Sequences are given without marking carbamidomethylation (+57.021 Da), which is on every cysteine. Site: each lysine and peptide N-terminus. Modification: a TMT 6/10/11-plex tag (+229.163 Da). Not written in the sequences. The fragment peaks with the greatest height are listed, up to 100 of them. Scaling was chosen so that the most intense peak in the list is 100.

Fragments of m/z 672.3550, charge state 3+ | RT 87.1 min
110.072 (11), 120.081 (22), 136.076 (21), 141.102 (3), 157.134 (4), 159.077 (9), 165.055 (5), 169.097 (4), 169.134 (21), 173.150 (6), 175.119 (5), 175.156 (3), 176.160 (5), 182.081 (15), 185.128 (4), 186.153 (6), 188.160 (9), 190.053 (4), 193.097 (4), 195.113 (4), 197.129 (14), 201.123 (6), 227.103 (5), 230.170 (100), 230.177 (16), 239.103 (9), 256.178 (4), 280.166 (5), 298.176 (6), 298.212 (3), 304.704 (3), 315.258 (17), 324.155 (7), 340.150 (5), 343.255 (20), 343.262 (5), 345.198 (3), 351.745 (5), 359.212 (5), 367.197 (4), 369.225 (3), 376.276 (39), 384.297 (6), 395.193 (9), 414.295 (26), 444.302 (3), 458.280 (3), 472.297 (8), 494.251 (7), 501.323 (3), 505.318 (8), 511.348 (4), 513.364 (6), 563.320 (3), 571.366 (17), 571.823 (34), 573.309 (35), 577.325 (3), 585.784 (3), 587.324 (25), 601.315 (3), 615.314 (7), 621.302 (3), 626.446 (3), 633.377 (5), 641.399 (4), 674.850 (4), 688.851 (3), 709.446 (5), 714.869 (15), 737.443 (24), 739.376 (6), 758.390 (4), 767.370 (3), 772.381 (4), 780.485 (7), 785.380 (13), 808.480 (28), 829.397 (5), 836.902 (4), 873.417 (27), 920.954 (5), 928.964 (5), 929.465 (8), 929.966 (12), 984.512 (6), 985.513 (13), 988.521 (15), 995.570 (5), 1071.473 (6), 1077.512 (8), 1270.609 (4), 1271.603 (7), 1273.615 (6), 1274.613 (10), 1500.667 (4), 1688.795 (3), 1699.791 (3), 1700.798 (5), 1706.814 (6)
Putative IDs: unidentified
Measured neutral mass: 2014.043 Da

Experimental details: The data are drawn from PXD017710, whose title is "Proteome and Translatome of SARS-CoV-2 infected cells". The sample originates from Homo sapiens. Proteolysis: trypsin. Run on Q Exactive HF, fragmented with HCD.